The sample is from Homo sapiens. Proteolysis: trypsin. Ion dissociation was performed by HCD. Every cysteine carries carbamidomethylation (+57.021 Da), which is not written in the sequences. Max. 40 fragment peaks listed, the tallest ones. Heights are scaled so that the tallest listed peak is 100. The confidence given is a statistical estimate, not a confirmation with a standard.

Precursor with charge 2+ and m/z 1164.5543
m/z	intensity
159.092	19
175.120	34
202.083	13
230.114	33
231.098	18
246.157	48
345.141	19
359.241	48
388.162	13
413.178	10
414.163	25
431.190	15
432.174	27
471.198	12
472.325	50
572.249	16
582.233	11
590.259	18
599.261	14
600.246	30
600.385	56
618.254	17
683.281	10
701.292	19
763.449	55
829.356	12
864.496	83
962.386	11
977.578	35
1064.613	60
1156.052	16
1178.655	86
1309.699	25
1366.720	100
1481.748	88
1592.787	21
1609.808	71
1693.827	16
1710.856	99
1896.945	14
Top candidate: TQ(deam)NSWTQDGMNSLTYQLLAR - more likely than not, 70%; TQN(deam)SWTQDGMNSLTYQLLAR - less likely, 30%
Species: Homo sapiens
Precursor neutral mass: 2327.094 Da
Peaks accounted for, taking the likeliest candidate:
1366.720	y12
1710.856	y15
1481.748	y13
1178.655	y10
864.496	y7
1609.808	y14
1064.613	y9
600.385	y5
763.449	y6
472.325	y4
359.241	y3
246.157	y2
977.578	y8
175.120	y1
230.114	int. TQ
600.246	b5-H2O
432.174	b4
1309.699	y11
414.163	b4-H2O
1592.787	y14-NH3
159.092	imm(W)
701.292	b6-H2O
345.141	b3
231.098	b2
590.259	a5
618.254	b5
1693.827	y15-NH3
1896.945	y16
202.083	int. NS
388.162	int. NSW
829.356	b7-H2O
962.386	b8